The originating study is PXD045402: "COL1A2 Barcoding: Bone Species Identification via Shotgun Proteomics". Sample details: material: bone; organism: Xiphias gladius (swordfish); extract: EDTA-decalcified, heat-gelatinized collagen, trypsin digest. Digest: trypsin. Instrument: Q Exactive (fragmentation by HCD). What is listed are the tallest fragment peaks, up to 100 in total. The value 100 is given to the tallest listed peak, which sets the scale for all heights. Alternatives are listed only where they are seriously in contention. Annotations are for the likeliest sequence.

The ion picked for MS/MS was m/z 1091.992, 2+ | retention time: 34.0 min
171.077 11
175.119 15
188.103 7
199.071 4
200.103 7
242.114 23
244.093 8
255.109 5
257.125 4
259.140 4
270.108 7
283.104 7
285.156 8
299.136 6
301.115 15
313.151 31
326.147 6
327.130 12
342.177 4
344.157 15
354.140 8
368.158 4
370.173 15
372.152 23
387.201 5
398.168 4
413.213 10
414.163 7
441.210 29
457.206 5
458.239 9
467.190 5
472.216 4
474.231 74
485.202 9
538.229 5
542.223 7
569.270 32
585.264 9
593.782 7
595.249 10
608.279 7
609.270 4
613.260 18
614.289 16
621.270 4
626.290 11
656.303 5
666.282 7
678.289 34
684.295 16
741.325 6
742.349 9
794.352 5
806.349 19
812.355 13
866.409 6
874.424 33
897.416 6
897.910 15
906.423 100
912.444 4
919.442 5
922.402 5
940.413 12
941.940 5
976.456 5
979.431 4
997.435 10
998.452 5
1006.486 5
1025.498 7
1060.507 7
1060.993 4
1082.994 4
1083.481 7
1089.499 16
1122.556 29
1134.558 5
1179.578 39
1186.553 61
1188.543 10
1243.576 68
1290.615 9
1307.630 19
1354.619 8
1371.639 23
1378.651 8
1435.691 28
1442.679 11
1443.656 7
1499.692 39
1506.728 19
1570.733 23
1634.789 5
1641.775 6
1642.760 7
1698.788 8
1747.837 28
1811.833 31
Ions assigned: 175.12 (y1+), 200.10 (int. AGA), 242.11 (int. GAP[Oxidation]), 244.09 (b3+), 257.13 (int. QGA), 283.10 (b4-H2O+), 299.14 (int. GAP[Oxidation]G), 301.12 (b4+), 313.15 (int. AGAP[Oxidation]), 344.16 (y3-NH3+), 354.14 (b5-H2O+), 370.17 (int. PGSQ), 372.15 (b5+), 457.21 (y4-NH3+), 467.19 (b6-H2O+), 474.23 (y4+), 485.20 (b6+), 542.22 (b7+), 585.26 (a8+), 595.25 (b8-H2O+), 613.26 (b8+), 614.29 (y6-CH4SO+), 621.27 (y5+), 656.30 (y13-H2O++), 678.29 (y6+), 742.35 (y7-CH4SO+), 806.35 (y7+), 874.42 (y19-CH4SO++), 897.42 (y19-H2O++), 897.91 (y19-NH3++), 906.42 (y19++), 919.44 (y8+), 941.94 (y20++), 976.46 (y9+), 1082.99 (precursor-H2O++), 1083.48 (precursor-NH3++), 1506.73 (y16-CH4SO+), 1570.73 (y16+), 1634.79 (y18-CH4SO+), 1641.78 (y17+), 1698.79 (y18+), 1747.84 (y19-CH4SO+), 1811.83 (y19+)
Putative peptide: GDAGAP[Oxidation]GAPGSQGAPGLQGM[Oxidation]P[Oxidation]GER, moderate, 75%
Neutral mass: 2181.969 Da